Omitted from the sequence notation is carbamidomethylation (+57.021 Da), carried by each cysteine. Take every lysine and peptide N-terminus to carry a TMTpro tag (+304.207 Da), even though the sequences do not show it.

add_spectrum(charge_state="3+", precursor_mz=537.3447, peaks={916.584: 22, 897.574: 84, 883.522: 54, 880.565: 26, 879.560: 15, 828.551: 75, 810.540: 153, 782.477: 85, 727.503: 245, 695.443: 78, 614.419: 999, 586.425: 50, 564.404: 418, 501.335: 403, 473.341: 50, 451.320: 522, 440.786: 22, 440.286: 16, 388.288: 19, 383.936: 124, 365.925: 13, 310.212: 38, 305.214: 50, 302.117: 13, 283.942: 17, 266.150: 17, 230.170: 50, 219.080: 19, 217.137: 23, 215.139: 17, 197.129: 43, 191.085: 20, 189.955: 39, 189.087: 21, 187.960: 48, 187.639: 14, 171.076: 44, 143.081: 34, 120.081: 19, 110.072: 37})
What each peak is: [(171.08, "TS-H2O internal"), (189.09, "TS internal"), (191.09, "SM-CO internal"), (197.13, "IT-H2O internal"), (215.14, "IT internal"), (219.08, "SM internal"), (305.21, "tag ion"), (451.32, "y1"), (473.34, "a2"), (501.34, "b2"), (564.40, "y2"), (586.43, "a3"), (614.42, "b3"), (695.44, "y3"), (727.50, "b4"), (782.48, "y4"), (810.54, "b5-H2O"), (828.55, "b5"), (883.52, "y5"), (897.57, "b6-H2O")]
Sequence: PVLITSMLK
Assignment confidence: high, 99%
Mods: only the fixed ones; Matched intensity: 85%; Bonds covered: 7 of 8; Protein: Titin (TTN, A0A9F5I8Y1); Position in protein: 2947-2955; Precursor neutral mass: 1609.012 Da

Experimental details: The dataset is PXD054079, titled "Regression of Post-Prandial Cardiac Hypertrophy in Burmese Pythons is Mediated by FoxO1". The analysed material came from Python bivittatus. Sample conditions: material: heart ventricle tissue; mixed: pooled feeding timepoints (TMT multiplex). Protease used: trypsin. The measurements were made on Q Exactive HF-X. Fragment peaks have been charge-reduced to 1+ wherever their charge could be determined.